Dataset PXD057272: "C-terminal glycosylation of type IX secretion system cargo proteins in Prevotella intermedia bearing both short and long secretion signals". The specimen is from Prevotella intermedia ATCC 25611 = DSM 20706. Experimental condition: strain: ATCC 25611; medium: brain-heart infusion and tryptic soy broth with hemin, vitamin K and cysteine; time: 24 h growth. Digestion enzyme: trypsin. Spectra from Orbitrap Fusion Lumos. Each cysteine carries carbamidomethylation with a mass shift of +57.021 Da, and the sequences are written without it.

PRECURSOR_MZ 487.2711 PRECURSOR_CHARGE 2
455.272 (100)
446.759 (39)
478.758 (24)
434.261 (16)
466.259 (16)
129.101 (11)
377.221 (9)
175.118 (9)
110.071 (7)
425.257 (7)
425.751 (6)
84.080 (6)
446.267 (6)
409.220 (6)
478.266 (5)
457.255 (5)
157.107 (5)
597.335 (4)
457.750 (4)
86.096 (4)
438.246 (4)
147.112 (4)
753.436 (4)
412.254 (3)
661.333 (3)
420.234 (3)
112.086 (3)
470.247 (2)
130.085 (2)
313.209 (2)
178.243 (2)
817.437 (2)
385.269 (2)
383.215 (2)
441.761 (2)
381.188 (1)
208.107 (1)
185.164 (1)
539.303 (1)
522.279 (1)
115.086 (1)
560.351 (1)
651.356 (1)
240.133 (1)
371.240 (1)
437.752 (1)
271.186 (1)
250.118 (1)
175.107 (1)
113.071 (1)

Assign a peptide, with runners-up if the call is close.
RRPEM(ox)LR
Probability: 0.99

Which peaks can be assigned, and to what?
86.096 (immonium L/I) | 112.086 (immonium R-17) | 157.107 (y1-18) | 175.118 (y1) | 313.209 (b2) | 371.240 (y3-64) | 377.221 (y6-64^2) | 409.220 (y6^2) | 455.272 (parent-64^2) | 478.266 (parent-18^2) | 478.758 (parent-17^2) | 522.279 (b4-17) | 539.303 (b4) | 597.335 (y5-64) | 661.333 (y5) | 753.436 (y6-64) | 817.437 (y6)

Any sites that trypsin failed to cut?
1 missed: after R1.

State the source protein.
ABC transporter ATP-binding protein (CTI16_11820, A0A2G8I034), residues 70 to 76; number of other genes with the same peptide: 3.